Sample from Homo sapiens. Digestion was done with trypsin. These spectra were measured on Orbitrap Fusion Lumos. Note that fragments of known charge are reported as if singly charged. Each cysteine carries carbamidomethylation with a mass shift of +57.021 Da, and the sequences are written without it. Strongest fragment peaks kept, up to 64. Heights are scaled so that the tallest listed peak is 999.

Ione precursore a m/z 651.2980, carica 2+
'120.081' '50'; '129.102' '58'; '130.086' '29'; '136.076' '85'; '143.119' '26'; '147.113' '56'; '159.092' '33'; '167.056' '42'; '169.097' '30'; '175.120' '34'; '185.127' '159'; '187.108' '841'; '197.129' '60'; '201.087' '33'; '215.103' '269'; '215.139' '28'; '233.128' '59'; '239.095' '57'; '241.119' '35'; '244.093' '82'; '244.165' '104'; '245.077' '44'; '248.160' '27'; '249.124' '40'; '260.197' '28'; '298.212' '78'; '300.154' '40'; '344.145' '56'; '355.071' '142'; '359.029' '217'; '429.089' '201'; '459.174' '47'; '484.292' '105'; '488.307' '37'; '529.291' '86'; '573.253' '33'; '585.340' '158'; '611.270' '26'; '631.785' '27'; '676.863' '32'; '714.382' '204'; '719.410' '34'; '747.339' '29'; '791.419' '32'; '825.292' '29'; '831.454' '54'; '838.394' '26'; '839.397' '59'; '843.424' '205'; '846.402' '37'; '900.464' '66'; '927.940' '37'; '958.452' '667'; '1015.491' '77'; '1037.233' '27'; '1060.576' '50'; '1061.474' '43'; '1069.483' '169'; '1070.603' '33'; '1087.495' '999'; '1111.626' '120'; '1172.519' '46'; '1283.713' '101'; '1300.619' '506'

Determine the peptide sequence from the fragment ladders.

For the precursor at m/z 651.2980 in charge state 2+, the neutral mass is 1300.581 Da.

y ions in order from the C-terminus, measured from water plus a proton (19.018):
y1 185.127: +166.109 = R(+10.01)
y2 298.212: +113.085 = L/I
y3 484.292: +186.080 = W
y4 585.340: +101.048 = T
y5 714.382: +129.042 = E
y6 843.424: +129.042 = E
y7 958.452: +115.028 = D
y8 1087.495: +129.043 = E
What remains between the final y ion and the whole peptide (MH+)? 214.09 = a gap that fits D + V (order open)

b series | from N-terminus | start H+ (1.007):
b2 215.103: +214.096 = a gap that fits D + V (order open)
b3 344.145: +129.042 = E
b4 459.174: +115.029 = D

Result: [214.096 Da]EDEETWLR[+10.0083], incomplete where a mass is shown. Any L could be I.

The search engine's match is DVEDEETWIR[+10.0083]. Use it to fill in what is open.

Gap 214.096 -> DV (214.095)
Calculated mass 1300.581 Da; observed 1300.581 Da.

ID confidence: 99%
Fragment matches:
m/z 185.13: y1
m/z 298.21: y2
m/z 484.29: y3
m/z 585.34: y4
m/z 714.38: y5
m/z 843.42: y6
m/z 958.45: y7
m/z 1087.50: y8
m/z 215.10: b2
m/z 344.15: b3
m/z 459.17: b4
m/z 1069.48: y8-H2O
m/z 187.11: a2
m/z 245.08: internal ED
m/z 159.09: imm W